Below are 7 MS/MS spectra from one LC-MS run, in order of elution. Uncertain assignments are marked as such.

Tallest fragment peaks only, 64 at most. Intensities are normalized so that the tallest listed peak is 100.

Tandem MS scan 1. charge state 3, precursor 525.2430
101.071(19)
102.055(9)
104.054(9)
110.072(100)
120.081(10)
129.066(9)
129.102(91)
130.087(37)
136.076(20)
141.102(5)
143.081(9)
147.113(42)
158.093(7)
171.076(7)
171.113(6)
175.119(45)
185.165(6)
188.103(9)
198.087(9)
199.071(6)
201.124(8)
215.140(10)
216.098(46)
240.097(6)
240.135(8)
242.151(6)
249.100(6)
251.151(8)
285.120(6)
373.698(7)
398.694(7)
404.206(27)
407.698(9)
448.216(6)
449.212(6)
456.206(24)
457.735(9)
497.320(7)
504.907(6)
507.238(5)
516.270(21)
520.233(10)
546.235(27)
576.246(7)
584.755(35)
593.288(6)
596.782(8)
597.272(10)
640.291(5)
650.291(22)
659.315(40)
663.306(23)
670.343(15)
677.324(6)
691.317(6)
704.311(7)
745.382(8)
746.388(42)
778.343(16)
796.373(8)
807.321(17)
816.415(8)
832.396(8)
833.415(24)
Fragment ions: 147.11 [y1 +K]; 663.31 [y5]; 778.34 [y6 +N[+0.9840]]; 546.24 [b4]; 659.32 [b5 +L]; 796.37 [b6 +H]; 398.69 [b6++]; 456.21 [b7++ +N[+0.9840]]; 520.23 [b8++ +Q]; 584.76 [b9++ +E]; 129.10 [y1-H2O]; 130.09 [y1-NH3]; 576.25 [b9-NH3++]; 101.07 [imm. Q]; 102.06 [imm. E]; 104.05 [imm. M]; 110.07 [imm. H]
Proposed peptide: RMEELHN[+0.9840]QEMQK, secure
Molecular formula: C63H104N20O23S2
Bond coverage: 7 of 11
Residues whose order the peaks leave open: R1-E4, M10-Q11

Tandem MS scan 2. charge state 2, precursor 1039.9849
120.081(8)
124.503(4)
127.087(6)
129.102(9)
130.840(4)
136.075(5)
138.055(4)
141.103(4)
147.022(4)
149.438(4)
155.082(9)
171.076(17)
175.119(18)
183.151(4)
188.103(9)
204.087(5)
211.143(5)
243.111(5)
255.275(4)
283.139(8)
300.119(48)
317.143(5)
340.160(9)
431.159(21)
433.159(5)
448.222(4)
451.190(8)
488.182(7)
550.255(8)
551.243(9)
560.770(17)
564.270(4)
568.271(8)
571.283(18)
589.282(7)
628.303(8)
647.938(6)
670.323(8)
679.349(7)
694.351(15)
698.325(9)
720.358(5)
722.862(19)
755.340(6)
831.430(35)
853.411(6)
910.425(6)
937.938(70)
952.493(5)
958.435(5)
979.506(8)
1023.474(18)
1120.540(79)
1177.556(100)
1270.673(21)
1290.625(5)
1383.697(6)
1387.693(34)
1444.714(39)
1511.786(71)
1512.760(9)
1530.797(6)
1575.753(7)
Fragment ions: 175.12 [y1 +R]; 571.28 [y5]; 628.30 [y6 +G]; 853.41 [y8 +PQ]; 1023.47 [y10 +P[+15.9949]G]; 1120.54 [y11 +P]; 560.77 [y11++]; 1177.56 [y12 +G]; 589.28 [y12++]; 1387.69 [y14 +PI]; 694.35 [y14++]; 1444.71 [y15 +G]; 722.86 [y15++]; 1575.75 [y16 +M]; 937.94 [y19++ +P[+15.9949]GE]; 127.09 [int GP-CO]; 155.08 [int GP]; 171.08 [int P[+15.9949]G]; 211.14 [int PI]; 283.14 [int GPQ]; 300.12 [int P[+15.9949]GE]; 340.16 [int GPQG]; 431.16 [int P[+15.9949]GEM]; 488.18 [int P[+15.9949]GEMG]; 120.08 [imm. F]
Proposed peptide: GFP[+15.9949]GEMGPIGPP[+15.9949]GPQGPP[+15.9949]GER, favoured

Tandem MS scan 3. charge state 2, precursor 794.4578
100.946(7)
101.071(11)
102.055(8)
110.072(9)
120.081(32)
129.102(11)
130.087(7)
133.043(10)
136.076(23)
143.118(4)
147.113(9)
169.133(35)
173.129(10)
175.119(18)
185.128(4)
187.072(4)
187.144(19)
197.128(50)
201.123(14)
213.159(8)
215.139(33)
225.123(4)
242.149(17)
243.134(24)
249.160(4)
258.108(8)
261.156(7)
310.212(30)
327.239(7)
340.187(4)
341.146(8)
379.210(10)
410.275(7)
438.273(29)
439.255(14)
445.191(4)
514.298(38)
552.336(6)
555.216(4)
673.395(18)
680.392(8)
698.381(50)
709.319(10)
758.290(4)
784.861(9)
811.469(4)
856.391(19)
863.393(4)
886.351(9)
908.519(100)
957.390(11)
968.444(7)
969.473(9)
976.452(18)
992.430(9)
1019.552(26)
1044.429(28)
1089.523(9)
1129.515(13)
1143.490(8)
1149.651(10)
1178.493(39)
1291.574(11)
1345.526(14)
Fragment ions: 147.11 [y1 +K]; 261.16 [y3 +GG]; 514.30 [y6 +PGV]; 698.38 [y8 +PS]; 811.47 [y9 +L]; 908.52 [y10 +P]; 1149.65 [y12 +LQ]; 673.40 [y14++ +PV]; 243.13 [b2 +LQ[+0.9840]]; 340.19 [b3 +P]; 439.26 [b4 +V]; 552.34 [b5 +L]; 680.39 [b6 +Q]; 129.10 [y1-H2O]; 130.09 [y1-NH3]; 1019.55 [y11-NH3]; 225.12 [b2-H2O]; 215.14 [a2]; 310.21 [int PVL]; 438.27 [int PVLQ]; 101.07 [imm. Q]
Proposed peptide: LQ[+0.9840]PVLQPLPSPGVGGK, secure
Molecular formula: C73H122N18O21
Bond coverage: 10 of 15
Residues whose order the peaks leave open: L1-Q2, P9-S10, P11-V13

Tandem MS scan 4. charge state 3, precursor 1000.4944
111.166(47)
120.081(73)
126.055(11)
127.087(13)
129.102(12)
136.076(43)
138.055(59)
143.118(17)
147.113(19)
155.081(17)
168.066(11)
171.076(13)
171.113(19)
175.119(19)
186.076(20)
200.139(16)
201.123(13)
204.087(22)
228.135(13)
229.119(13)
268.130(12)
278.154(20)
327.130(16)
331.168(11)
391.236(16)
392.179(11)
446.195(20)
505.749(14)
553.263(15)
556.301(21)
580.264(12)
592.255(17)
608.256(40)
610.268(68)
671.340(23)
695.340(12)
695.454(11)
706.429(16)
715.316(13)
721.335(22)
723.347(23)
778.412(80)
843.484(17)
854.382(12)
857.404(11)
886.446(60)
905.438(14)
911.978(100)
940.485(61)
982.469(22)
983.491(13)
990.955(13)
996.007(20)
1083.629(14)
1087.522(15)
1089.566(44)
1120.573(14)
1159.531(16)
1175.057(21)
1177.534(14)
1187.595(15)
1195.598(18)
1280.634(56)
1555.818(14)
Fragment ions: 175.12 [y1 +R]; 706.43 [y6]; 843.48 [y7 +H]; 1555.82 [y15]; 778.41 [y15++]; 911.98 [y18++ +PP[+15.9949]G]; 940.49 [y19++ +G]; 1089.57 [y22++ +GLQ]; 1195.60 [y24++ +PD]; 1280.63 [y26++ +P[+15.9949]G]; 171.11 [b2 +GL]; 553.26 [b6]; 1177.53 [b13]; 996.01 [y20-NH3++]; 268.13 [b3-H2O]; 1159.53 [b13-H2O]; 143.12 [a2]; 327.13 [int GPDG]; 120.08 [imm. F]
Proposed peptide: GLDGPP[+15.9949]GPDGLQGPP[+15.9949]GPP[+15.9949]GTSSVAHGFLITR, outside chance

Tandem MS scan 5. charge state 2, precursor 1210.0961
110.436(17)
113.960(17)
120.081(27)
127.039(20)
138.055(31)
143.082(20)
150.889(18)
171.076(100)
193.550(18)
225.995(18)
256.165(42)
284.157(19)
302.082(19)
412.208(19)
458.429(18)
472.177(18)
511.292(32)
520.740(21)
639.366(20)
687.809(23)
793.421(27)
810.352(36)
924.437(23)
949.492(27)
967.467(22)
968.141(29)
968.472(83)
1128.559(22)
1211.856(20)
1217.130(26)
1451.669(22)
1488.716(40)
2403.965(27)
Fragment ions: 949.49 [y8]; 968.47 [b8]; 1451.67 [b12-NH3]; 120.08 [imm. F]
Proposed peptide: KTLFEDSFQQIMSFSPQDLR picked at isotope +2, uncertain

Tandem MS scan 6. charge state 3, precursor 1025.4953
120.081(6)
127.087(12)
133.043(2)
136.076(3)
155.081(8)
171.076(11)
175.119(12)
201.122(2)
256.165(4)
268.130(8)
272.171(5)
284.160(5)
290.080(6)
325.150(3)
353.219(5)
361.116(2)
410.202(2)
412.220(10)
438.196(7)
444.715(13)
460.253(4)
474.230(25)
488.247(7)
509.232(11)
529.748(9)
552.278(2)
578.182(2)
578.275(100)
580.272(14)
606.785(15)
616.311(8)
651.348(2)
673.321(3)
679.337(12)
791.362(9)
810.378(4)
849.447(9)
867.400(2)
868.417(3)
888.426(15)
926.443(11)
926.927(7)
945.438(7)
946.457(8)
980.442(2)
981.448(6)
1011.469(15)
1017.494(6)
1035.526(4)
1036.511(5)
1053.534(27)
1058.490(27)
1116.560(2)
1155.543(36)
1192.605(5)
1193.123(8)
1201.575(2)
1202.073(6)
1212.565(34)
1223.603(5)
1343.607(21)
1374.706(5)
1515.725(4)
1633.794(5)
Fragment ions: 175.12 [y1 +R]; 474.23 [y4 +P[+15.9949]GE]; 791.36 [y7 +P[+15.9949]GF]; 888.43 [y8 +P]; 444.72 [y8++]; 945.44 [y9 +G]; 1058.49 [y10 +P[+15.9949]]; 529.75 [y10++]; 1155.54 [y11 +P]; 578.28 [y11++]; 1212.57 [y12 +G]; 606.79 [y12++]; 1343.61 [y13 +M]; 926.44 [y19++]; 1011.47 [y21++ +P[+15.9949]G]; 1201.58 [y25++]; 488.25 [b5]; 616.31 [b6 +Q]; 1053.53 [b11]; 1223.60 [b13 +P[+15.9949]G]; 1035.53 [b11-H2O]; 1036.51 [b11-NH3]; 460.25 [a5]; 127.09 [int PG-CO]; 155.08 [int PG]; 171.08 [int P[+15.9949]G]; 268.13 [int GP[+15.9949]P]; 284.16 [int P[+15.9949]GI]; 325.15 [int GP[+15.9949]PG]; 410.20 [int PP[+15.9949]GAA]; 412.22 [int P[+15.9949]GIQ]; 438.20 [int P[+15.9949]GPP[+15.9949]G]; 509.23 [int P[+15.9949]GPP[+15.9949]GA]; 120.08 [imm. F]; 1202.07 [y25++ 13C]
Proposed peptide: GFP[+15.9949]GIQGP[+15.9949]PGLP[+15.9949]GPP[+15.9949]GAAVMGPP[+15.9949]GPP[+15.9949]GFP[+15.9949]GER, outside chance

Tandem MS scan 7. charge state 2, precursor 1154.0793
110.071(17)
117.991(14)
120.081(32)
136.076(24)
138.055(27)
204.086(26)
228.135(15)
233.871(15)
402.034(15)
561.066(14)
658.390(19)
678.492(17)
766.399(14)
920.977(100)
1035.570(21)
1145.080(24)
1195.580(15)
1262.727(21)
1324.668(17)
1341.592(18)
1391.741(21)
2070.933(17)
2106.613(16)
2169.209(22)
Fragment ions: 658.39 [y5]; 1035.57 [y8 +TYL]; 1262.73 [y10 +NL]; 1391.74 [y11 +E]; 920.98 [y15++]; 1145.08 [prec-H2O++]; 228.14 [int NL]; 110.07 [imm. H]; 120.08 [imm. F]; 136.08 [imm. Y]
Proposed peptide: GFFDPNTHENLTYLQLLER, favoured

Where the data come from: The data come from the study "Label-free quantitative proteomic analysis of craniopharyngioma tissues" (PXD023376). Sample species: Homo sapiens. Label-free proteomic comparison of the two craniopharyngioma subtypes, adamantinomatous (ACP) and papillary (PCP), using frozen tumor tissue. Six ACP and six PCP tumors were each analysed by single-run LC-MS/MS to find subtype-associated protein changes. Frozen tumor tissue digested with trypsin; label-free nanoLC-MS/MS on Ultimate 3000 RSLC with EASY-Spray C18 50 cm column coupled to Q Exactive Plus, data-dependent top-15 HCD acquisition. Recorded for this sample: material: tumor tissue; clinical group: adamantinomatous craniopharyngioma. Protein cleavage by trypsin. Which instrument and fragmentation? Q Exactive Plus and HCD.